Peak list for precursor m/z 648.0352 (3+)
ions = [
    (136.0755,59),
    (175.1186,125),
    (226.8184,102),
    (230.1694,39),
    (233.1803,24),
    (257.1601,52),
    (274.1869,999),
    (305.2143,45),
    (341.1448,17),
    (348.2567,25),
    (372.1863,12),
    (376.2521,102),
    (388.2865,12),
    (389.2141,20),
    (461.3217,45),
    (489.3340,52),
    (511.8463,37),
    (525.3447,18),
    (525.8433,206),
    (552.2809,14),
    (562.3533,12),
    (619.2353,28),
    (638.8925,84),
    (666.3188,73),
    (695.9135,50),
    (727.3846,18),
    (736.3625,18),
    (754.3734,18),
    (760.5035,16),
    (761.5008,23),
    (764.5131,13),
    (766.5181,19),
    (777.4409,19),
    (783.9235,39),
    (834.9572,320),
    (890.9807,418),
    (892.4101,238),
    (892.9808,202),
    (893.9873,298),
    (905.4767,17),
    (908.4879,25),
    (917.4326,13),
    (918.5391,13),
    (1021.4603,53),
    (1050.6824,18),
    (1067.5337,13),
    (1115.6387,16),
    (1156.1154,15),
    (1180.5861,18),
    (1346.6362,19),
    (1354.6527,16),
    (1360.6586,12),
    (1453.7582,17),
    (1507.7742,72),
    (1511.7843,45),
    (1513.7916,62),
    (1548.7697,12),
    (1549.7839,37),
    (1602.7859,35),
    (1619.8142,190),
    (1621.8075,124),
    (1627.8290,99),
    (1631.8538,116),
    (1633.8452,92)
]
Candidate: [+304.2071]-ALK[+304.2071]EPENYDVR [confident, 99%]
Modifications: a TMTpro tag on the N-terminus and a TMTpro tag on K3
Precursor error: +1.1 ppm
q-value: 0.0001
Neutral mass: 1941.084 Da
Marked peaks:
136.0755: imm. Y
175.1186: y(1)
257.1601: y(2)-NH3
274.1869: y(2)
305.2143: whole tag
341.1448: int PEN
348.2567: a(1)
372.1863: y(3)-NH3
376.2521: b(1)
389.2141: y(3)
461.3217: b(3)(2+)
489.3340: b(2)
525.8433: b(4)(2+)
552.2809: y(4)
562.3533: int K[+304.2071]E
619.2353: int PENYD
638.8925: b(6)(2+)
666.3188: y(5)
695.9135: b(7)(2+)
727.3846: y(9)(2+)
777.4409: b(8)(2+)
783.9235: y(10)(2+)
834.9572: b(9)(2+)
892.4101: y(7)
1021.4603: y(8)
1050.6824: b(4)
1453.7582: y(9)

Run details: Protease used: trypsin. Instrument for these spectra: Orbitrap Fusion Lumos.